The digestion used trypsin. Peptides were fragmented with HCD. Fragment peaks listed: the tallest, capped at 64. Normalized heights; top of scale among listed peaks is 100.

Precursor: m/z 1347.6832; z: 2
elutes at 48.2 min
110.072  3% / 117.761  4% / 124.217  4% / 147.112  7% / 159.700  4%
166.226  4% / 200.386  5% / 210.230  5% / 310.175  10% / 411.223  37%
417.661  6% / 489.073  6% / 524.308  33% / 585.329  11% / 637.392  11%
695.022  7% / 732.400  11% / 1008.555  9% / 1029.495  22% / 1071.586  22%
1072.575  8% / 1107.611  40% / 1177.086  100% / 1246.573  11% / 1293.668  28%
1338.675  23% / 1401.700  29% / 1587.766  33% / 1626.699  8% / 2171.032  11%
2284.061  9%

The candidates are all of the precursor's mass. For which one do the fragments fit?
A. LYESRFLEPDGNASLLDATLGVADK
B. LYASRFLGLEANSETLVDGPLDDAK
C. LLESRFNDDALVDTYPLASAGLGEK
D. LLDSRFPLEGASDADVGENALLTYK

D.

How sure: very high, 99%
Peak labels:
ion	m/z
y1	147.112
y2	310.175
y3	411.223
y4	524.308
b5	585.329
y5	637.392
b6	732.400
b20²⁺	1029.495
b9	1071.586
y10	1107.611
y22²⁺	1177.086
y12	1293.668
prec-H2O²⁺	1338.675
b13	1401.700
b15	1587.766
b21	2171.032